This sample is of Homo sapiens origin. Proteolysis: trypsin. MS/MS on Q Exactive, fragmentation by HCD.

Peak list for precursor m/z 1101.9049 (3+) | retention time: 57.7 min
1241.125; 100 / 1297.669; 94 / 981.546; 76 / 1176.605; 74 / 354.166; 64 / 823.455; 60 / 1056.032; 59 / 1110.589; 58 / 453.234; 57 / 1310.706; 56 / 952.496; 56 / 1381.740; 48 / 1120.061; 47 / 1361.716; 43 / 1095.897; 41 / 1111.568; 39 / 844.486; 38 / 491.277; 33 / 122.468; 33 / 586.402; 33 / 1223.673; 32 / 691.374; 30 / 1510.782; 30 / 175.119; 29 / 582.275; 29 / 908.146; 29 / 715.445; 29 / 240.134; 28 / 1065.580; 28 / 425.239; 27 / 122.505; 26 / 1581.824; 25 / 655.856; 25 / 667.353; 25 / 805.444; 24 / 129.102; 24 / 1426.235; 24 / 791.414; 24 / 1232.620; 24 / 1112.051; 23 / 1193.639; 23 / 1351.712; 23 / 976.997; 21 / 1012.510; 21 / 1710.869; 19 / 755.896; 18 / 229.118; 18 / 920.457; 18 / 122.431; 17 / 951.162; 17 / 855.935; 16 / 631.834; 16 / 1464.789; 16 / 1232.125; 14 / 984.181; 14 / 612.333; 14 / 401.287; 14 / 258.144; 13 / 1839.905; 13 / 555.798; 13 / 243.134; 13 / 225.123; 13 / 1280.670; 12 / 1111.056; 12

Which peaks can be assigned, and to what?
175.12 [y1 +R]; 401.29 [y3 +IL]; 586.40 [y5 +GK]; 715.45 [y6 +E]; 844.49 [y7 +E]; 981.55 [y8 +H]; 491.28 [y8(2+)]; 1110.59 [y9 +E]; 555.80 [y9(2+)]; 1223.67 [y10 +L]; 612.33 [y10(2+)]; 1310.71 [y11 +S]; 655.86 [y11(2+)]; 1381.74 [y12 +A]; 691.37 [y12(2+)]; 1510.78 [y13 +E]; 755.90 [y13(2+)]; 1581.82 [y14 +A]; 791.41 [y14(2+)]; 1710.87 [y15 +E]; 855.94 [y15(2+)]; 1839.91 [y16 +E]; 920.46 [y16(2+)]; 977.00 [y17(2+) +L]; 1012.51 [y18(2+) +A]; 1056.03 [y19(2+) +S]; 1120.06 [y20(2+) +Q]; 1176.61 [y21(2+) +L]; 1241.13 [y22(2+) +E]; 1297.67 [y23(2+) +L]; 1361.72 [y24(2+) +K]; 1426.24 [y25(2+) +E]; 984.18 [y26(3+) +V]; 225.12 [b2 +(-17.03)-QL]; 354.17 [b3 +E]; 453.23 [b4 +V]; 582.28 [b5 +E]; 823.46 [b7 +KL]; 952.50 [b8 +E]; 1065.58 [b9 +L]; 1193.64 [b10 +Q]; 1280.67 [b11 +S]; 1351.71 [b12 +A]; 1464.79 [b13 +L]; 1111.06 [y20-H2O(2+)]; 1232.13 [y22-H2O(2+)]; 1232.62 [y22-NH3(2+)]; 805.44 [b7-H2O]; 631.83 [b11-H2O(2+)]; 667.35 [b12-H2O(2+)]; 425.24 [a4]; 1095.90 [precursor-H2O(3+)]; 229.12 [internal EV]; 240.13 [internal EK-H2O]; 243.13 [internal LE]; 258.14 [internal EK]

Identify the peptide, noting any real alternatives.
(-17.03)-QLEVEKLELQSALEEAEASLEHEEGKILR
Posterior probability: 99%